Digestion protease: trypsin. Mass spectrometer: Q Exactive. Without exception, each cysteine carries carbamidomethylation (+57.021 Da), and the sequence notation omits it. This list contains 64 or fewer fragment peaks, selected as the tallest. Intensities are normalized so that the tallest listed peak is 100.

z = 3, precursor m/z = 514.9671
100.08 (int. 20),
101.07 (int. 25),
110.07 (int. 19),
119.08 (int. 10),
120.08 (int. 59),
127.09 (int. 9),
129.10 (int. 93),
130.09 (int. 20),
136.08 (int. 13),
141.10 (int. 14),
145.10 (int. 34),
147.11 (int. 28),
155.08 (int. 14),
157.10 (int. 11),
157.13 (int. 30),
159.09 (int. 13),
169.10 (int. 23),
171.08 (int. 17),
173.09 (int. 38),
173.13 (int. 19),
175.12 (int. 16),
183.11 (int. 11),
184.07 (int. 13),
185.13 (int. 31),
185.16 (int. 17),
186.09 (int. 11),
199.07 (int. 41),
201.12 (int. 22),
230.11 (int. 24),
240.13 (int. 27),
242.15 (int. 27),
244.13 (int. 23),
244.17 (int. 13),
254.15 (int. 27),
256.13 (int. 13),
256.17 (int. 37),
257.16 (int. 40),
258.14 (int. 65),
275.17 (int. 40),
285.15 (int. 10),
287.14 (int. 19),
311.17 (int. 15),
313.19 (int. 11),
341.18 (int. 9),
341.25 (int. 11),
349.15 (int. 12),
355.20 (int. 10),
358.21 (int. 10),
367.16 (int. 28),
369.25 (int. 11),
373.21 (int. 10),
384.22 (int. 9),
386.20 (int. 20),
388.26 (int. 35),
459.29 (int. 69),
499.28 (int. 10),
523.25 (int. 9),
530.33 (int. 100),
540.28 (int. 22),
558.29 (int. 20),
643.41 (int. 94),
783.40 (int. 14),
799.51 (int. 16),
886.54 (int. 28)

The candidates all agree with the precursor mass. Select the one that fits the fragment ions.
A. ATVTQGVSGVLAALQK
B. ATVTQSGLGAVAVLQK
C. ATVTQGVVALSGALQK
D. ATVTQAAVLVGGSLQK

The answer is A, ATVTQGVSGVLAALQK.

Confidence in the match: near certain
Annotation:
147.11 y1
275.17 y2
388.26 y3
459.29 y4
530.33 y5
643.41 y6
799.51 y8
886.54 y9
173.09 b2
373.21 b4
558.29 b6
129.10 y1-H2O
130.09 y1-NH3
257.16 y2-H2O
258.14 y2-NH3
155.08 b2-H2O
254.15 b3-H2O
355.20 b4-H2O
540.28 b6-H2O
783.40 b9-H2O
145.10 a2
244.17 a3
157.10 internal GV
157.13 internal LA-CO
173.13 internal TV-CO
183.11 internal TV-H2O
185.13 internal LA
186.09 internal QG
201.12 internal TV
230.11 internal TQ
242.15 internal LQ
244.13 internal GVS
256.17 internal LAA
285.15 internal QGV
287.14 internal TQG
313.19 internal ALQ
369.25 internal LAAL
384.22 internal AALQ
386.20 internal VTQG
101.07 immonium Q